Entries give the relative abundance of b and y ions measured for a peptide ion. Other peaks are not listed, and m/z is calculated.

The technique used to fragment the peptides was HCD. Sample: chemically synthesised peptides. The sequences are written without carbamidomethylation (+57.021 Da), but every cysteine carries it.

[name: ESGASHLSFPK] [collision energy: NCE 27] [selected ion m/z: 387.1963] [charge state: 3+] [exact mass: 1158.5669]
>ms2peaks
147.113 (14) [y1]
244.166 (40) [y2]
364.708 (27) [y6^2]
391.234 (6) [y3]
408.224 (58) [y7^2]
443.743 (31) [y8^2]
472.253 (100) [y9^2]
478.266 (18) [y4]
515.769 (24) [y10^2]
591.350 (27) [y5]
728.409 (9) [y6]
769.348 (4) [b8]
815.441 (8) [y7]

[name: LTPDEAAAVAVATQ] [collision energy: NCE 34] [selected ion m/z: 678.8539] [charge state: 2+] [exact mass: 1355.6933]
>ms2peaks
147.076 (100) [y1]
215.139 (12) [b2]
248.124 (60) [y2]
319.161 (13) [y3]
418.230 (5) [y4]
489.267 (5) [y5]
627.298 (3) [b6]
698.336 (5) [b7]
769.373 (7) [b8]
868.441 (5) [b9]
939.478 (4) [b10]

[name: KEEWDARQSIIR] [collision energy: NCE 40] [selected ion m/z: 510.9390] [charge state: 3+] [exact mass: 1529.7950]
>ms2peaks
175.119 (43) [y1]
258.145 (2) [b2]
288.203 (6) [y2]
386.743 (2) [y6^2]
387.187 (2) [b3]
401.287 (3) [y3]
422.262 (100) [y7^2]
479.775 (6) [y8^2]
488.319 (7) [y4]
572.815 (12) [y9^2]
616.378 (10) [y5]
637.336 (20) [y10^2]
688.294 (2) [b5]
701.857 (31) [y11^2]

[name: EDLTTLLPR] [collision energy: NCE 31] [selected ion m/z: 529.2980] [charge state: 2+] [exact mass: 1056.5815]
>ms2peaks
175.119 (8) [y1]
245.077 (45) [b2]
272.172 (49) [y2]
300.197 (2) [y5^2]
350.721 (2) [y6^2]
358.161 (9) [b3]
385.256 (52) [y3]
459.209 (4) [b4]
498.340 (58) [y4]
599.388 (100) [y5]
700.435 (89) [y6]
813.519 (28) [y7]
928.546 (6) [y8]

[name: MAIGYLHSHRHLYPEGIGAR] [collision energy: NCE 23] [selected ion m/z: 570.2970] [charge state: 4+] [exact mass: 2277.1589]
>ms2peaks
203.085 (24) [b2]
303.178 (4) [y3]
316.169 (4) [b3]
350.193 (20) [y7^2]
473.283 (5) [y5]
527.270 (4) [b13^3]
581.645 (1) [y15^3]
602.635 (3) [b15^3]
635.999 (4) [y16^3]
655.006 (45) [y17^3]
692.701 (100) [y18^3]
699.378 (9) [y7]
703.376 (1) [y12^2]
708.870 (3) [b12^2]
716.380 (71) [y19^3]
746.892 (3) [y13^2]
790.401 (14) [b13^2]
931.960 (3) [b16^2]

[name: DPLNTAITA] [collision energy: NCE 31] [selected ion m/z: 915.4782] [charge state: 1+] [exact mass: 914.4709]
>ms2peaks
213.087 (14) [b2]
326.171 (28) [b3]
440.214 (47) [b4]
541.262 (48) [b5]
612.299 (100) [b6]
725.383 (31) [b7]

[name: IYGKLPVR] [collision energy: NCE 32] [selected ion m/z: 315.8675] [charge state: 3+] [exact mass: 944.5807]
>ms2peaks
175.119 (64) [y1]
186.124 (41) [y3^2]
274.187 (10) [y2]
335.224 (2) [y6^2]
371.240 (100) [y3]
416.756 (2) [y7^2]
462.271 (12) [b4]
484.324 (54) [y4]
612.419 (12) [y5]
669.441 (41) [y6]

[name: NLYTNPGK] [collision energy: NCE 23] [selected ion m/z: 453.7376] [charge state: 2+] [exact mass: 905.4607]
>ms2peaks
228.134 (32) [b2]
301.187 (9) [y3]
340.174 (2) [y6^2]
391.198 (8) [b3]
396.716 (5) [y7^2]
415.230 (5) [y4]
516.278 (25) [y5]
679.341 (100) [y6]
792.425 (3) [y7]

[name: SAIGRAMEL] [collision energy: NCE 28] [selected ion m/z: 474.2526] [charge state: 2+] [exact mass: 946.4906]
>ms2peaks
132.102 (27) [y1]
159.076 (31) [b2]
261.145 (3) [y2]
272.160 (6) [b3]
395.218 (18) [y7^2]
408.705 (2) [b8^2]
485.283 (3) [b5]
556.320 (5) [b6]
619.323 (3) [y5]
676.345 (100) [y6]
687.361 (24) [b7]
789.429 (94) [y7]
816.403 (35) [b8]
860.466 (5) [y8]

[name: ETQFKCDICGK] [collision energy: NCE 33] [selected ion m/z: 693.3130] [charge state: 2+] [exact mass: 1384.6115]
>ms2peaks
147.113 (22) [y1]
204.134 (78) [y2]
231.098 (6) [b2]
359.156 (25) [b3]
364.165 (100) [y3]
440.704 (10) [y7^2]
477.249 (51) [y4]
506.225 (8) [b4]
514.239 (17) [y8^2]
578.268 (17) [y9^2]
592.276 (26) [y5]
628.792 (41) [y10^2]
752.307 (93) [y6]
794.350 (4) [b6]
880.402 (68) [y7]
909.377 (18) [b7]
1022.461 (9) [b8]
1027.470 (64) [y8]
1155.529 (11) [y9]
1182.492 (4) [b9]
1239.513 (3) [b10]
1256.576 (2) [y10]

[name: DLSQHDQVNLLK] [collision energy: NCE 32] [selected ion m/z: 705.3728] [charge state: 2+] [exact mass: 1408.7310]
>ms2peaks
147.113 (100) [y1]
229.118 (79) [b2]
260.197 (85) [y2]
316.150 (16) [b3]
373.281 (24) [y3]
412.680 (6) [b7^2]
444.209 (5) [b4]
462.215 (15) [b8^2]
483.772 (66) [y8^2]
487.324 (36) [y4]
519.236 (35) [b9^2]
547.801 (8) [y9^2]
575.778 (27) [b10^2]
581.268 (26) [b5]
586.392 (18) [y5]
591.317 (75) [y10^2]
647.859 (32) [y11^2]
714.451 (24) [y6]
824.353 (43) [b7]
829.478 (60) [y7]
923.422 (55) [b8]
966.537 (73) [y8]
1037.465 (77) [b9]
1094.595 (9) [y9]
1150.549 (59) [b10]
1181.627 (18) [y10]
1263.633 (12) [b11]

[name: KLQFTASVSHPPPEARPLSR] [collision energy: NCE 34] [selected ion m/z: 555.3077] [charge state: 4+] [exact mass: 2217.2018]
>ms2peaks
175.119 (7) [y1]
242.186 (3) [b2]
341.530 (4) [y9^3]
350.217 (24) [y6^2]
370.245 (2) [b3]
373.880 (10) [y10^3]
419.567 (3) [y11^3]
448.577 (1) [y12^3]
463.264 (7) [y8^2]
472.288 (5) [y4]
510.611 (2) [y14^3]
511.791 (31) [y9^2]
517.313 (2) [b4]
534.290 (3) [y15^3]
550.298 (3) [b10^2]
560.317 (100) [y10^2]
567.973 (3) [y16^3]
598.825 (1) [b11^2]
616.995 (4) [y17^3]
628.847 (8) [y11^2]
659.682 (3) [y18^3]
672.363 (10) [y12^2]
689.398 (2) [b6]
697.376 (2) [y19^3]
699.426 (1) [y6]
721.897 (3) [y13^2]
760.399 (2) [b14^2]
765.413 (5) [y14^2]
776.430 (2) [b7]
800.931 (5) [y15^2]
851.455 (7) [y16^2]
875.499 (2) [b8]
924.989 (4) [y17^2]
962.531 (5) [b9]
1099.589 (1) [b10]
1119.627 (2) [y10]

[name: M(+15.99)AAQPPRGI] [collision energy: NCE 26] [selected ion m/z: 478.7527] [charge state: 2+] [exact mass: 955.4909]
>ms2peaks
219.080 (37) [b2]
270.169 (3) [y5^2]
290.117 (24) [b3]
345.224 (1) [y3]
418.175 (21) [b4]
442.277 (5) [y4]
539.330 (100) [y5]
667.389 (29) [y6]
738.426 (31) [y7]
809.463 (6) [y8]

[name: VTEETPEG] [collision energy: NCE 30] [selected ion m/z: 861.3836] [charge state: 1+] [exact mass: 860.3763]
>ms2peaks
201.123 (7) [b2]
205.082 (4) [y2]
302.135 (100) [y3]
330.166 (5) [b3]
403.182 (18) [y4]
459.209 (11) [b4]
560.256 (11) [b5]